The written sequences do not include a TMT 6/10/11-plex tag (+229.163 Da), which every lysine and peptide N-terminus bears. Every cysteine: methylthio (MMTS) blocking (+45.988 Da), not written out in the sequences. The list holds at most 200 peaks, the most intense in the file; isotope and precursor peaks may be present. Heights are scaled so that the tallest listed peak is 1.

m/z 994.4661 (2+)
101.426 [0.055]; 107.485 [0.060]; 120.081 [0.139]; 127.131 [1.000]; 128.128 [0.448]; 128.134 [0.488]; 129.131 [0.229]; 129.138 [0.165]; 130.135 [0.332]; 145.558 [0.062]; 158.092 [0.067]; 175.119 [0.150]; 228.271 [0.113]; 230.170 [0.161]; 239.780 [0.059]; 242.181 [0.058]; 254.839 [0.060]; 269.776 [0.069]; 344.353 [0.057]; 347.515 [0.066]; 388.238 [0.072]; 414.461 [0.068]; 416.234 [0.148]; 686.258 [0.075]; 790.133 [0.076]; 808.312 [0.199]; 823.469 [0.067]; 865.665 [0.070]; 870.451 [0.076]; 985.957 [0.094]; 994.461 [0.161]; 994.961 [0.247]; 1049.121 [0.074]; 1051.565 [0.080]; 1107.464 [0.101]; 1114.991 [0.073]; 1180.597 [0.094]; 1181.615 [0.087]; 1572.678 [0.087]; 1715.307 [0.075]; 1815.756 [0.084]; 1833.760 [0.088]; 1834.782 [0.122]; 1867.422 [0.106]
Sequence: GECQDEGILFFQGNR [90%]
Chemical formula: C82[13C]4H131N22[15N]O27S2 | Theoretical neutral mass: 1986.9131 Da | Intensity explained: 71% | Bond coverage: 5 of 14 | Order not fixed by the main ion series: G1-E2, C3-D5, G7-I8, L9-N14
Marked peaks: y1 = 175.119 | y9 = 1051.565 | y10 = 1180.597 | y13 = 1572.678 | b2 = 416.234 | b5 = 808.312 | b8 = 1107.464 | y1-NH3 = 158.092 | a2 = 388.238 | precursor-NH3++ = 985.957 | precursor++ = 994.461 | imm. F = 120.081 | tag ion = 230.170 | reporter ion = 127.131 | reporter ion = 128.128 | reporter ion = 128.134 | reporter ion = 129.131 | reporter ion = 129.138 | reporter ion = 130.135 | precursor++ 13C = 994.961

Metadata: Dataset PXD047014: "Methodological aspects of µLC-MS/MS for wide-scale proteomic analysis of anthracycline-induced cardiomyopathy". The sample was obtained from Oryctolagus cuniculus. Sample conditions: strain: New Zealand White; material: left ventricular myocardium; tmt channels: daunorubicin-treated and saline control, 3 animals each. Cleaved with trypsin. Spectra were acquired by HCD fragmentation; the instrument was Q Exactive.